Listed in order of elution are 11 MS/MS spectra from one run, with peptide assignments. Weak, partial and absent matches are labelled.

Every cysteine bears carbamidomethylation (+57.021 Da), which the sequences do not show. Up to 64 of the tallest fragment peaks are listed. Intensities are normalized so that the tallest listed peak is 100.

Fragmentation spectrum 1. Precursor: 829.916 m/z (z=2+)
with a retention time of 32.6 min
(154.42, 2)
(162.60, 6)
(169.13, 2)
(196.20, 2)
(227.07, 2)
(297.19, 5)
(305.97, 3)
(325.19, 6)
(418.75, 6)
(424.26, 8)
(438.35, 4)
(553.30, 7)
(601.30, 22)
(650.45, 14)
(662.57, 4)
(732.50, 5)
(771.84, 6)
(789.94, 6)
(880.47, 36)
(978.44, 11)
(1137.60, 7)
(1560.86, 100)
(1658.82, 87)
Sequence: AGPVVEKPLS[+79.9663]PNSQR - 0.90
Intensity explained: 54% | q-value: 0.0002 | From protein: PAXIP1-associated glutamate-rich protein 1 (pagr1, A0A6P6L3B8) | Residues: 236-250
Fragment matches:
297.19: a(4)
325.19: b(4)
424.26: b(5)
553.30: b(6)
601.30: y(5)
880.47: y(8)-98
978.44: y(8)
1137.60: y(10)-98
1658.82: p

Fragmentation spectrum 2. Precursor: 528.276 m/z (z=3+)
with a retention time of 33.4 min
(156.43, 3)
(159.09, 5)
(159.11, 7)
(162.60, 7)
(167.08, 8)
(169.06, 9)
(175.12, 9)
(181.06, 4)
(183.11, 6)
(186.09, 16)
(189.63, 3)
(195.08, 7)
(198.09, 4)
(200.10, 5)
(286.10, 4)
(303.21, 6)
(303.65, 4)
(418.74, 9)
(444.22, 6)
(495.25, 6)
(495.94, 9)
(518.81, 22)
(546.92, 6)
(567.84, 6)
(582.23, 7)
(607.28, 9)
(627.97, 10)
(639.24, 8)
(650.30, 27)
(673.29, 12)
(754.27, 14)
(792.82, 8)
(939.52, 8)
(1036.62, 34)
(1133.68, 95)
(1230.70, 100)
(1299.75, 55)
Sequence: GQPS[+79.9663]PPPKQGLLQR - 0.90
Intensity explained: 43% | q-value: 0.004 | From protein: G protein-coupled receptor kinase (grk6, A0A6P6IUP1) | Residues: 541-554
Fragment matches:
169.06: b(2)-17
175.12: y(1)
186.09: b(2)
518.81: y(9)^2+
1036.62: y(9)
1133.68: y(10)
1299.75: y(12)-98

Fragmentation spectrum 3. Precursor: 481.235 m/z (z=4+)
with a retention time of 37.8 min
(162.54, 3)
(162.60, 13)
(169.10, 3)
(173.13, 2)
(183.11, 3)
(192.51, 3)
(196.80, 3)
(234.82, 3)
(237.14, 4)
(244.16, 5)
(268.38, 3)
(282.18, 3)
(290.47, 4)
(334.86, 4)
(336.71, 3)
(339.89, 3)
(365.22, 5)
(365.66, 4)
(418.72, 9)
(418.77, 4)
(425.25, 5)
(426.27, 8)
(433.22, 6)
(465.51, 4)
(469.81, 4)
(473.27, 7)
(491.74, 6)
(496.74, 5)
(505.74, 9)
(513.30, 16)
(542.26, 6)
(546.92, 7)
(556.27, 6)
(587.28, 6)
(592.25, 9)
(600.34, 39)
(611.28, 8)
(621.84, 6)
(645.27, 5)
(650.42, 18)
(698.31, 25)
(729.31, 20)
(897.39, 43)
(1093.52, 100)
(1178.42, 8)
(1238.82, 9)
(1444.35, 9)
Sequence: HSETHHPALTLSSLS[+79.9663]PK - 0.98
Intensity explained: 62% | From protein: Ephrin-B3 (LOC113093090, A0A6P6P0W8) | Residues: 259-275
Fragment matches:
169.10: int(PA)
244.16: y(2)
426.27: y(4)-98
496.74: b(9)-18^2+
505.74: b(9)^2+
513.30: y(5)-98
556.27: b(10)^2+
592.25: b(5)
600.34: y(6)-98
611.28: y(5)
698.31: y(6)
729.31: b(6)
897.39: b(8)
1093.52: b(10)-18

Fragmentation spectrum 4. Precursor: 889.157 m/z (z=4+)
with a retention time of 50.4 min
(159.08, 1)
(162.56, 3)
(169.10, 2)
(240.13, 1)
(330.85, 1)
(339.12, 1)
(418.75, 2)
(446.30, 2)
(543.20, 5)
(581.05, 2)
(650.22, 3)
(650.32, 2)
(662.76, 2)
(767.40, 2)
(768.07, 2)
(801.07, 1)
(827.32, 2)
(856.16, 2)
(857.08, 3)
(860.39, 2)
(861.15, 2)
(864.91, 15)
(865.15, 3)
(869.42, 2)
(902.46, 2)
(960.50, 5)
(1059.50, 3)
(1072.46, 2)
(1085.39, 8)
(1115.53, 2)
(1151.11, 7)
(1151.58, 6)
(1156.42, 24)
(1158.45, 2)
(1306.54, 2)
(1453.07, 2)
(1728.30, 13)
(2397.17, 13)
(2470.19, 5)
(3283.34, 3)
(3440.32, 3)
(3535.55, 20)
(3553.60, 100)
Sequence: DACTHQNEEAPALSQKEDITEKSQS[+79.9663]TEVSIK - 0.20; alternatively DACTHQNEEAPALSQKEDITEKS[+79.9663]QSTEVSIK - 0.20; alternatively DACTHQNEEAPALSQKEDITEKSQST[+79.9663]EVSIK - 0.10
Localization is not certain.
Fragment matches for the leading candidate:
159.08: a(2)
446.30: y(4)
543.20: b(9)^2+
662.76: b(12)^2+
827.32: b(7)
902.46: y(16)-98^2+
960.50: y(9)-98
1085.39: b(9)
1115.53: y(19)^2+
1156.42: b(10)
1306.54: b(12)-18
3553.60: p

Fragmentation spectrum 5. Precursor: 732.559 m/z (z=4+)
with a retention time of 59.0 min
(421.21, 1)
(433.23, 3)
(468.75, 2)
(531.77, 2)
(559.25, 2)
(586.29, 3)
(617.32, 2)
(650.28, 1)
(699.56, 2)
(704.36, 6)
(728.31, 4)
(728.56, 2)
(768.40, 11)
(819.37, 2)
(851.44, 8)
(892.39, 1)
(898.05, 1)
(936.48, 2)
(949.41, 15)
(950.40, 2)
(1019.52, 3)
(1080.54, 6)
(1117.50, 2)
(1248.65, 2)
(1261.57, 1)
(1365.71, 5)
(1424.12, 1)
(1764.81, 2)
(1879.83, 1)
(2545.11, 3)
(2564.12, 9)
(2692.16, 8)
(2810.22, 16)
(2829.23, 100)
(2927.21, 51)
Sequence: HQS[+79.9663]SREQDDYMRDWTAHSEEIAR - 0.55; alternatively HQSS[+79.9663]REQDDYMRDWTAHSEEIAR - 0.35
Localization is not certain.
Fragment matches for the leading candidate:
421.21: y(7)^2+
617.32: y(5)
704.36: y(6)
728.31: p-17^4+
728.56: p-17^4+ M+1
950.40: b(8)-98
1764.81: y(14)
1879.83: y(15)
2564.12: y(21)-98
2692.16: y(22)-98
2927.21: p

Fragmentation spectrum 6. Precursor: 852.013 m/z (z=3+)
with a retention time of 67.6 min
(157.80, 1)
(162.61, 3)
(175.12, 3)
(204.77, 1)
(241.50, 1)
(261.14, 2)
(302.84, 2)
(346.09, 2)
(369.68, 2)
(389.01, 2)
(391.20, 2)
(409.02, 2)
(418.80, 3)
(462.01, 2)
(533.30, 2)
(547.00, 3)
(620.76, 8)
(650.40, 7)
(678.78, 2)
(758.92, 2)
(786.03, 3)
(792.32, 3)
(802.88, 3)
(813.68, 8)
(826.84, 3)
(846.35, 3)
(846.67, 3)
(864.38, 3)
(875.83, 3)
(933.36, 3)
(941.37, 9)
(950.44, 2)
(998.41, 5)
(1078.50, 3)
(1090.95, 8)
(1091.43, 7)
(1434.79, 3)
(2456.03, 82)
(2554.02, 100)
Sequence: KFDALNDS[+79.9663]LDDEEEDERYDR - 0.90
Intensity explained: 47% | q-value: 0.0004
Fragment matches:
175.12: y(1)
369.68: y(5)^2+
391.20: b(3)
620.76: y(9)^2+
792.32: y(12)^2+
826.84: y(13)-98^2+
846.35: p-17^3+
875.83: y(13)^2+
941.37: y(15)-98^2+
1090.95: y(18)-98^2+
2554.02: p

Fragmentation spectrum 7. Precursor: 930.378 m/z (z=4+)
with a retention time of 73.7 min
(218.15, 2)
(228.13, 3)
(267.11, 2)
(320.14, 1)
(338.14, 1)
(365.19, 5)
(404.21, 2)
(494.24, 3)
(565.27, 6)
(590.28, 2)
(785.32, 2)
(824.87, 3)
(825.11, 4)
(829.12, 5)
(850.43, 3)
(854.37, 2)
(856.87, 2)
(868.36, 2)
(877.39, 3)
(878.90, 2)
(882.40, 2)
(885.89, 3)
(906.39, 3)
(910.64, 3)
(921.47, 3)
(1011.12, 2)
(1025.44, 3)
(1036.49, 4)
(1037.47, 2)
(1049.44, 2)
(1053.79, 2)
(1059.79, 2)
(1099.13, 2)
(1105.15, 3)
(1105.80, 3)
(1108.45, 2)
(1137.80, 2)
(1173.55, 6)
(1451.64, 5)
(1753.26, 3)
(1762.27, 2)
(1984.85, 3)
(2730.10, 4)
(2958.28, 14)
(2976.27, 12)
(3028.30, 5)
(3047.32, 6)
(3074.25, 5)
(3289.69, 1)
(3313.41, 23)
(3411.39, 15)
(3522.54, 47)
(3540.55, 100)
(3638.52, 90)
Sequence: VQHEAPLS[+79.9663]S[+79.9663]KEHDDGTNFDYDHDAFLGEGEAK - 0.80; alternatively VQHEAPLS[+79.9663]SKEHDDGT[+79.9663]NFDYDHDAFLGEGEAK - 0.05
Localization is not certain.
From protein: Calumenin-A (LOC113047998, A0A6P6K232) | Residues: 28-59
Fragment matches for the leading candidate:
218.15: y(2)
228.13: b(2)
365.19: b(3)
404.21: y(4)
494.24: b(4)
565.27: b(5)
590.28: y(6)
850.43: y(8)
921.47: y(9)
1036.49: y(10)
1108.45: y(20)^2+
1173.55: y(11)
1451.64: y(13)

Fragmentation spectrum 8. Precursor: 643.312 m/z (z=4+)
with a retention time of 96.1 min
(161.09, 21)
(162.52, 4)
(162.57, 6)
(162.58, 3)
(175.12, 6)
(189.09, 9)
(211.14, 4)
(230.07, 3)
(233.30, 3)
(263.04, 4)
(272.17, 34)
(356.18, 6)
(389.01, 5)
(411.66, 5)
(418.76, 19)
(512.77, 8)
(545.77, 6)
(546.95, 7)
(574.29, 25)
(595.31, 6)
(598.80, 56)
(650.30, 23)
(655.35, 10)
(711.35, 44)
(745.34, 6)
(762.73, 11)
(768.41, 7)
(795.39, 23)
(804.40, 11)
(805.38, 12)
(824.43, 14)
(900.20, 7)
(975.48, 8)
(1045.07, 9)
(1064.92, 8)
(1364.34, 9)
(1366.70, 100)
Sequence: TSPLVHSDS[+79.9663]SLGLGDSLLHNSTPR - 0.35; alternatively TSPLVHS[+79.9663]DSSLGLGDSLLHNSTPR - 0.30; alternatively TSPLVHSDSS[+79.9663]LGLGDSLLHNSTPR - 0.15; alternatively TS[+79.9663]PLVHSDSSLGLGDSLLHNSTPR - 0.10
Localization is not certain.
From protein: Echinoderm microtubule-associated protein-like 4 (LOC113113043, A0A6P6QP79) | Residues: 907-930
Fragment matches for the leading candidate:
161.09: a(2)
175.12: y(1)
189.09: b(2)
211.14: int(PL)
272.17: y(2)
356.18: y(6)^2+
512.77: y(9)^2+
574.29: y(5)
598.80: y(11)^2+
655.35: y(12)^2+
711.35: y(6)
824.43: y(7)
1366.70: y(13)

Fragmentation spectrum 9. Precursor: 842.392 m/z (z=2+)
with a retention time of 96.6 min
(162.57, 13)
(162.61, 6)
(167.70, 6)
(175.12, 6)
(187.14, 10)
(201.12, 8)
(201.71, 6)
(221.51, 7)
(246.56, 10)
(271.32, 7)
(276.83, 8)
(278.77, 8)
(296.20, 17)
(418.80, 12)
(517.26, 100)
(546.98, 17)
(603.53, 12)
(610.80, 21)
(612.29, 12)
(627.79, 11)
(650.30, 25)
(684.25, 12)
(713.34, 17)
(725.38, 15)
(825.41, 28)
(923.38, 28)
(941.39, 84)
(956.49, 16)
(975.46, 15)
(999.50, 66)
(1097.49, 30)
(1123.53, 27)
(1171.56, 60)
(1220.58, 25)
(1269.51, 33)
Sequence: LSLTGDGVGTVS[+79.9663]PNMR - 0.90
Intensity explained: 55% | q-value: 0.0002
Fragment matches:
175.12: y(1)
201.12: b(2)
296.20: b(3)-18
517.26: y(4)
684.25: y(5)
725.38: b(8)-18
923.38: y(8)-18
941.39: y(8)
999.50: y(10)-98
1097.49: y(10)
1171.56: y(12)-98

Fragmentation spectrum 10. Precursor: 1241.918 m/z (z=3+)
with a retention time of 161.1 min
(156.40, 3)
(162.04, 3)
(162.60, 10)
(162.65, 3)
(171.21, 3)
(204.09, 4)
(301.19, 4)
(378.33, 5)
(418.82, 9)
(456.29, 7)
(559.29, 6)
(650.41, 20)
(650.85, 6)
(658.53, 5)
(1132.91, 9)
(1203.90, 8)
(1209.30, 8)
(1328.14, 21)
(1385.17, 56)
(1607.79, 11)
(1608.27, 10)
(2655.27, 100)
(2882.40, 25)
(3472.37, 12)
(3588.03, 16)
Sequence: TELS[+79.9663]PSFINPSPLEYFMNEEHPLEEEKPLAR - 0.50; alternatively T[+79.9663]ELSPSFINPSPLEYFMNEEHPLEEEKPLAR - 0.05; alternatively TELSPS[+79.9663]FINPSPLEYFMNEEHPLEEEKPLAR - 0.05
Localization is not certain.
Fragment matches for the leading candidate:
456.29: y(4)
559.29: int(PSFIN)
650.85: y(11)-18^2+
1328.14: y(22)^2+
1385.17: y(23)^2+
2655.27: y(22)
2882.40: y(24)

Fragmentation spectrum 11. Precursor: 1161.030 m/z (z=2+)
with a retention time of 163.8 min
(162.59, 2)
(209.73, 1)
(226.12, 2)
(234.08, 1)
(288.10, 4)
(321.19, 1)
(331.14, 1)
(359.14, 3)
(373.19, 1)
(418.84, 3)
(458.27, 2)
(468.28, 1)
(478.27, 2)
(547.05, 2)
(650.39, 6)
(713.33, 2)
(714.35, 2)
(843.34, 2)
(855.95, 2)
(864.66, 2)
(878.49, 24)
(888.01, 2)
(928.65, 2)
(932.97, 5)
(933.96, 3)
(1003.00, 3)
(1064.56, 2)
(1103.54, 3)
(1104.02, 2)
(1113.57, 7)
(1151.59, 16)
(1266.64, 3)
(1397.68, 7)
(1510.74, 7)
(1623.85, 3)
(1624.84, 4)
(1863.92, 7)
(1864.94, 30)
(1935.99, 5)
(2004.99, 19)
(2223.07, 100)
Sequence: SMS[+79.9663]APGSLLMDSWPFRPSFK - 0.75; alternatively S[+79.9663]MSAPGSLLMDSWPFRPSFK - 0.25
Localization is not certain.
Fragment matches for the leading candidate:
226.12: int(APG)
288.10: b(3)-98
359.14: b(4)-98
468.28: int(PGSLL)
478.27: y(4)
713.33: b(8)-98
855.95: y(14)^2+
878.49: y(7)
932.97: y(16)^2+
1003.00: y(18)-98^2+
1064.56: y(8)
1151.59: y(9)
1266.64: y(10)
1397.68: y(11)
1510.74: y(12)
1623.85: y(13)
1624.84: y(13) M+1
1864.94: y(16)
1935.99: y(17)
2004.99: y(18)-98

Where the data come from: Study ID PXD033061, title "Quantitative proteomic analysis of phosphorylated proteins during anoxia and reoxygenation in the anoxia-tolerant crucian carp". The sample material stems from Carassius carassius. The study asks how protein phosphorylation in the brain and liver of the anoxia-tolerant crucian carp changes during anoxia and reoxygenation. Fish were kept 5 days in normoxia, 5 days in anoxia, or 5 days in anoxia followed by 1 day of reoxygenation, and phosphopeptides were quantified label-free. This deposit holds only brain runs. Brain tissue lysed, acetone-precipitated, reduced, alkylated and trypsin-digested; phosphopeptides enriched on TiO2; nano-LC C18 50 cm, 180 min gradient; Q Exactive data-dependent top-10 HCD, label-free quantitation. Sample details: material: brain; extract: phosphopeptides (TiO2 enrichment). Protease for the digest: trypsin. Spectra from Q Exactive.